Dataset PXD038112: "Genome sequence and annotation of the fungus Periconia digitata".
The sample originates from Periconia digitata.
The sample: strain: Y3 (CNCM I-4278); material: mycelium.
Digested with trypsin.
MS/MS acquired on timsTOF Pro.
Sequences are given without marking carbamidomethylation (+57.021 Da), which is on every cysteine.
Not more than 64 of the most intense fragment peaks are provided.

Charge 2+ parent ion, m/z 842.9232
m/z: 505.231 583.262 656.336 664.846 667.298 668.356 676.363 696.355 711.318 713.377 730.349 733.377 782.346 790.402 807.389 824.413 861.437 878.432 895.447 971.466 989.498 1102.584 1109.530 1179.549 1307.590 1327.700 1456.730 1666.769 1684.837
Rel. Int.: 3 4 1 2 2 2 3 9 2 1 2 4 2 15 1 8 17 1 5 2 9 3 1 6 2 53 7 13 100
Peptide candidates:
1. LDEPQLQAGGGSAAATAK (0.90)
Mods: none
Monoisotopic mass: 1683.8428 Da
Share of listed intensity explained: 87%
Cleavages seen: 8 of 17
Marked peaks:
mz,ion
583.26,b5
668.36,a6
676.36,y8
696.36,b6
733.38,y9
790.40,y10
807.39,b7-NH3
824.41,b7
861.44,y11
878.43,b8-NH3
895.45,b8
989.50,y12
1102.58,y13
1327.70,y15
1456.73,y16
1684.84,precursor